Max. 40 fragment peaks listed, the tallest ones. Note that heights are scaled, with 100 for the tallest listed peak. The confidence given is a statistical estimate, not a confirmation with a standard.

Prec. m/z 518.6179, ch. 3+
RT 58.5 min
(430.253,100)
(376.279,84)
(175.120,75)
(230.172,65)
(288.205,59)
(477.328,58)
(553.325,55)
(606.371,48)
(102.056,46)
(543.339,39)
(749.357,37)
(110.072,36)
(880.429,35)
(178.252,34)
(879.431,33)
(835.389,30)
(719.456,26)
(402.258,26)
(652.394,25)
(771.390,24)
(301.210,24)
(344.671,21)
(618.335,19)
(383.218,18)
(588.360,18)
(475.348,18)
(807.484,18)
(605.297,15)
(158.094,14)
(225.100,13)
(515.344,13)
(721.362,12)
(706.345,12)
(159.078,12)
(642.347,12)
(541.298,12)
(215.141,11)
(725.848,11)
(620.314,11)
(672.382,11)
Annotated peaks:
  376.279 y1
  477.328 y2
  606.371 y3
  719.456 y4
  605.297 b3
  706.345 b4
  835.389 b5
  588.360 y3-H2O
  541.298 b3-CH4SO
  642.347 b4-CH4SO
  771.390 b5-CH4SO
  102.056 immonium E
  230.172 whole tag
Suggested sequence: (+229.16)-M(+15.99)NNTEIETK(+229.16) (high, 99%)
Explained intensity: 37%
From protein: Uncharacterized protein (Dhaf_3172, B8G1E2)
Protein positions: 1-9
Stretches of unproven order: M1-N3

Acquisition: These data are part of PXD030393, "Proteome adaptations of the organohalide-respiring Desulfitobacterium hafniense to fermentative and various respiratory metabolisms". The sample comes from Desulfitobacterium hafniense DCB-2. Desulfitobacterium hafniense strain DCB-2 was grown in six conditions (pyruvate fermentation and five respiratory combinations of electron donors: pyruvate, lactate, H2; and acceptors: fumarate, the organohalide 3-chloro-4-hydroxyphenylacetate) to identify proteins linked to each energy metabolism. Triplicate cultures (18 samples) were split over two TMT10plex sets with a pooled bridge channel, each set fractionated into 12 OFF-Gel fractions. Conditions of this sample: strain: DCB-2; material: cells; extract: OFF-Gel peptide fraction; fraction: 02. Proteins were subjected to digestion with trypsin. The peptide ions were fragmented by HCD; the mass spectrometer was Orbitrap Fusion Lumos.